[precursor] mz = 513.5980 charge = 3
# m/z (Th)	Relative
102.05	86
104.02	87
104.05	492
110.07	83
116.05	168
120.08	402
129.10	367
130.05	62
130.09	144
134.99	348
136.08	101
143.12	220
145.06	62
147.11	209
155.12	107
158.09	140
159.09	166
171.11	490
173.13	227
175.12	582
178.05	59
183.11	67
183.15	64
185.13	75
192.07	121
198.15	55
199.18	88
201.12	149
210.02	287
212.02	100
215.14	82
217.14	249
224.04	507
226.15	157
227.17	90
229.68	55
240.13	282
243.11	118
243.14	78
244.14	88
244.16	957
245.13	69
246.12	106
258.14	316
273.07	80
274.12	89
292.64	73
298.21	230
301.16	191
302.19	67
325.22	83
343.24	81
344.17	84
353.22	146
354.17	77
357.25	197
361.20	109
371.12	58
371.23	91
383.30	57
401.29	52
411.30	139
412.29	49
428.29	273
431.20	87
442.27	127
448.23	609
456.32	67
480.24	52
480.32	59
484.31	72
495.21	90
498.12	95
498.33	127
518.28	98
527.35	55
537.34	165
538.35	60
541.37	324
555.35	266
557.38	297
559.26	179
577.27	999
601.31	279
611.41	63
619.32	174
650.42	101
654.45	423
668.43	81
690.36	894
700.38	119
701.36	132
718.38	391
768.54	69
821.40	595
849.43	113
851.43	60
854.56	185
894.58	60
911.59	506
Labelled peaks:
ion	m/z
y1 +R	175.12
y2 +W	361.20
y3 +S	448.23
y4 +E	577.27
y5 +L	690.36
y6 +M	821.40
b4	518.28
b5 +T	619.32
b6 +V	718.38
b7 +M	849.43
y1-NH3	158.09
y2-NH3	344.17
y3-NH3	431.20
y4-H2O	559.26
b3-NH3	354.17
b5-H2O	601.31
b5-H2O++	301.16
b6-NH3	701.36
imm(E)	102.05
imm(M)	104.05
imm(F)	120.08
imm(W)	159.09
ID: KNQFTVMLESWR (99%)
PTMs: none
Elemental formula: C69H107N19O19S
Error: +0.7 ppm
Share of listed intensity explained: 36%
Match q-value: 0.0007
Observed mass: 1537.772 Da
Order taken from the database: K1-F4

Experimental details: The peptides result from digestion with trypsin. Run on Q Exactive HF.